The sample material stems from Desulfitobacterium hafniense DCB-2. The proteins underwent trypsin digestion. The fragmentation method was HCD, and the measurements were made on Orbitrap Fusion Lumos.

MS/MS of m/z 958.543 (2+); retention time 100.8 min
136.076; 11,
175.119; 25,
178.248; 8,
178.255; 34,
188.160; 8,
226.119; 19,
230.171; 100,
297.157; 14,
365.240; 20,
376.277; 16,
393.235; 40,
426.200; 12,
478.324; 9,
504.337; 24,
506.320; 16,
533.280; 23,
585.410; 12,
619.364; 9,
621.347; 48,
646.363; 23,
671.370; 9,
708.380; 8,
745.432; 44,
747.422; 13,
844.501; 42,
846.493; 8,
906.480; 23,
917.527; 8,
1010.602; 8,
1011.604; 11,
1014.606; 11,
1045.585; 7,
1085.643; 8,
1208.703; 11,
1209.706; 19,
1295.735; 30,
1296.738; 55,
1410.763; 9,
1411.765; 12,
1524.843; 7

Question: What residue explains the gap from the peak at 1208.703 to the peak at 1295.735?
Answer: The step is 87.032; serine (S) has residue mass 87.032 and matches it.

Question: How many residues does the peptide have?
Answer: The peptide is 15 residues long.

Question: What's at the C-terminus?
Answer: Arginine, R.

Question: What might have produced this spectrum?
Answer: [TMT6plex]-YIDSPTPQAELLAIR
Match confidence: 0.99

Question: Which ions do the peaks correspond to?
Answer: 175.119 (y1) | 585.410 (y5) | 1010.602 (y9) | 1208.703 (y11) | 1295.735 (y12) | 1410.763 (y13) | 393.235 (b1) | 506.320 (b2) | 621.347 (b3) | 708.380 (b4) | 906.480 (b6) | 365.240 (a1) | 478.324 (a2) | 297.157 (int PQA) | 426.200 (int PQAE) | 136.076 (imm(Y)) | 230.171 (cleaved tag) | 1411.765 (y13+i)
Probably mixed in: [TMT6plex]-STDIVVIGAGGAGM[Oxidation]TAAIQAVQDGAK[TMT6plex] [z=3] - 376.277 (y1) | 504.337 (y3) | 533.280 (b3) | 619.364 (y4) | 646.363 (b4) | 745.432 (b5) | 747.422 (y5) | 844.501 (b6) | 846.493 (y6) | 917.527 (y7) | 1014.606 (b8) | 1045.585 (y8) | 1085.643 (b9)